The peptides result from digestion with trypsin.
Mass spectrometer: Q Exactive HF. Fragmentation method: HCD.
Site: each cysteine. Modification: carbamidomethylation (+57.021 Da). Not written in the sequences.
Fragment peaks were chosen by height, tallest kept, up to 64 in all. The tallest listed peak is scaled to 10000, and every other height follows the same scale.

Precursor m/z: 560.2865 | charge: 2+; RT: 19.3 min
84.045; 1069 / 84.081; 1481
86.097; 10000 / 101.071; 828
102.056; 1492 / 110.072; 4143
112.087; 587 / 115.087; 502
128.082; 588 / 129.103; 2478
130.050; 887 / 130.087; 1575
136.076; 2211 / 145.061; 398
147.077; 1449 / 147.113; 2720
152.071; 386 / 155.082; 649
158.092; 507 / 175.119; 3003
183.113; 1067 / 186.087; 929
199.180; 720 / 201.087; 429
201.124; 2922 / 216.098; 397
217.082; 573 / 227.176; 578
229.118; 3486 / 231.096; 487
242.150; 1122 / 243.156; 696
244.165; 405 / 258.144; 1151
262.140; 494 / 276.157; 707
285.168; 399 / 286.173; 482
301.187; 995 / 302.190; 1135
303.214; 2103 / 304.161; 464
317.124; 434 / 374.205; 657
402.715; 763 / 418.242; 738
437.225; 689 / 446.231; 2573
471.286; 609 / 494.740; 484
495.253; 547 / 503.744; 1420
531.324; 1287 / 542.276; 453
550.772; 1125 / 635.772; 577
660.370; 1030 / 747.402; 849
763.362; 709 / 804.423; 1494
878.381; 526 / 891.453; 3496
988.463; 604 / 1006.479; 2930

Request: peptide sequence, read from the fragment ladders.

Precursor m/z 560.2865, charge 2+, neutral mass 1118.558 Da.

y series (read from the C-terminus; start 19.018, water plus a proton):
y1 147.113: +128.095 = K
y2 303.214: +156.101 = R
y3 418.242: +115.028 = D
y4 531.324: +113.082 = L/I
y5 660.370: +129.046 = E
y6 747.402: +87.032 = S
y7 804.423: +57.021 = G
y8 891.453: +87.030 = S
y9 1006.479: +115.026 = D
Difference between MH+ and the last y ion: 113.09 = L/I

The spectrum matches IDSGSEIDRK, whose calculated mass is 1118.557 Da. The mass differences alone cannot distinguish L from I.

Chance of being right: 99%
Peak labels: 147.113 y1 | 303.214 y2 | 418.242 y3 | 531.324 y4 | 660.370 y5 | 747.402 y6 | 374.205 y6^2 | 804.423 y7 | 402.715 y7^2 | 891.453 y8 | 446.231 y8^2 | 1006.479 y9 | 503.744 y9^2 | 229.118 b2 | 129.103 y1-18 | 130.087 y1-17 | 437.225 y8-18^2 | 988.463 y9-18 | 494.740 y9-18^2 | 201.124 a2 | 145.061 int(SG) | 217.082 int(SE) | 84.045 imm(E-18) | 84.081 imm(K-17) | 86.097 imm(L/I) | 102.056 imm(E) | 112.087 imm(R-17)